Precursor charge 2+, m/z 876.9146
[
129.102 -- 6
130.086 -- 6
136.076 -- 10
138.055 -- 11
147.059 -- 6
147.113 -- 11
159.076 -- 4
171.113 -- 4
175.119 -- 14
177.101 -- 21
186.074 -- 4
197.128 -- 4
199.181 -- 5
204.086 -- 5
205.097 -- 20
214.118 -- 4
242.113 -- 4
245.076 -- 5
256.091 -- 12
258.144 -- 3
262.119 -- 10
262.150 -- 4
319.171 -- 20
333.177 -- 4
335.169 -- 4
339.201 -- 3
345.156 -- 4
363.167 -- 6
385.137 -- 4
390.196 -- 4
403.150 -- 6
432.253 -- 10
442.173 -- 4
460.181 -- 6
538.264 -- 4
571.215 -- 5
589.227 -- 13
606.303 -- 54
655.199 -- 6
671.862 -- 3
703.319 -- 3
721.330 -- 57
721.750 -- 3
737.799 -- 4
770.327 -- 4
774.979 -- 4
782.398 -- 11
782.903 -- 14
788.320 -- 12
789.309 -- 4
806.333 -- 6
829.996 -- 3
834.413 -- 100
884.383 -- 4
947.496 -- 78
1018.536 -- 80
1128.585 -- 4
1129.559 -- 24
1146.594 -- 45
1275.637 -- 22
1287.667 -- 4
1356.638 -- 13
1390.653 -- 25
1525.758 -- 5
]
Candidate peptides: {"GFGTDEQAIIDC(+71.04)LGSR": "secure"}
Mods: propionamide on C12
Calculated mass: 1751.8148 Da
Intensity explained: 77%
Backbone bonds with an ion: 14 of 15
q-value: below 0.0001
Protein match: Annexin A11 (ANXA11, P50995)
Protein positions: 215-230
Precursor neutral mass: 1751.815 Da
Stretches of unproven order: G1-F2
Peak assignments: internal GT at 159.076; internal LG at 171.113; y1 at 175.119; a2 at 177.101; b2 at 205.097; internal DE at 245.076; internal LGS at 258.144; b3 at 262.119; y2 at 262.150; y3 at 319.171; a4 at 335.169; b4-H2O at 345.156; b4 at 363.167; y4 at 432.253; b5-H2O at 460.181; b6-H2O at 589.227; y5 at 606.303; y6-H2O at 703.319; y6 at 721.330; b8-H2O at 788.320; b8-NH3 at 789.309; b8 at 806.333; y7 at 834.413; y8 at 947.496; y9 at 1018.536; y10-H2O at 1128.585; y10-NH3 at 1129.559; y10 at 1146.594; y11 at 1275.637; y12 at 1390.653

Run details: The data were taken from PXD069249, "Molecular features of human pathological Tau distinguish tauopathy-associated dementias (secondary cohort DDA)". Source organism: Homo sapiens. Recorded for this sample: material: brain tissue, Brodmann area 39; extract: sarkosyl-insoluble fraction; clinical group: Pick's disease. Digestion: trypsin. The mass spectrometer used was Q Exactive HF, with HCD as the fragmentation method.